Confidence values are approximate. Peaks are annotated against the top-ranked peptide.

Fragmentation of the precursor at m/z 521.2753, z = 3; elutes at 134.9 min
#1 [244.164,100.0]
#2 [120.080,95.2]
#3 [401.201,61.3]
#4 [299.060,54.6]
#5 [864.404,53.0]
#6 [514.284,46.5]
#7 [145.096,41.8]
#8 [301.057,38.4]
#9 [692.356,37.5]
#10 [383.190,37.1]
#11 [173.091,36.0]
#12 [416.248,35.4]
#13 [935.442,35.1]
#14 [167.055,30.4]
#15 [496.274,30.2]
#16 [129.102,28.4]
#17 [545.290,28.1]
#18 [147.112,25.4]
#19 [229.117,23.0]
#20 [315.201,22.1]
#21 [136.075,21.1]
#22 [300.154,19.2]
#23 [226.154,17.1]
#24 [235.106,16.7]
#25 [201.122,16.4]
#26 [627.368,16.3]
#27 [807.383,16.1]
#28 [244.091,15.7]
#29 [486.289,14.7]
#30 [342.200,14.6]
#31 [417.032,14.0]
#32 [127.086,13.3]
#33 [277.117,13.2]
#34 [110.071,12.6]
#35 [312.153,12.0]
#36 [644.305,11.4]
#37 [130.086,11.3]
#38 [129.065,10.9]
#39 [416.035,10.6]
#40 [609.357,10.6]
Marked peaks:
147.112,y1+
244.164,y2+
315.201,y3+
416.248,y4+
545.290,y5+
692.356,y6+
807.383,y7+
864.404,y8+
935.442,y9+
173.091,b2+
401.201,b4+
514.284,b5+
627.368,b6+
129.102,y1-H2O+
130.086,y1-NH3+
226.154,y2-H2O+
383.190,b4-H2O+
496.274,b5-H2O+
609.357,b6-H2O+
145.096,a2+
486.289,a5+
129.065,int AG
201.122,int LD-CO
229.117,int LD
244.091,int AGD
277.117,int FE
300.154,int ALD
342.200,int LDL
120.080,imm F
Sequences that fit: {"TALDLLAGDFETAPK": "secure"}
Molecular formula: C70H112N16O24
Calculated monoisotopic mass: 1560.8035 Da
Precursor mass error: +0.3 ppm
Intensity explained: 79%
Backbone bonds with an ion: 12 of 14
Taxon: Sparus aurata
Precursor neutral mass: 1560.804 Da

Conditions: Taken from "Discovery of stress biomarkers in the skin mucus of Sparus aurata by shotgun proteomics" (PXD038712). Origin (species): Sparus aurata. Sample conditions: material: skin mucus; treatment: hypoxia. Peptides were produced with trypsin as the protease. Run on Q Exactive.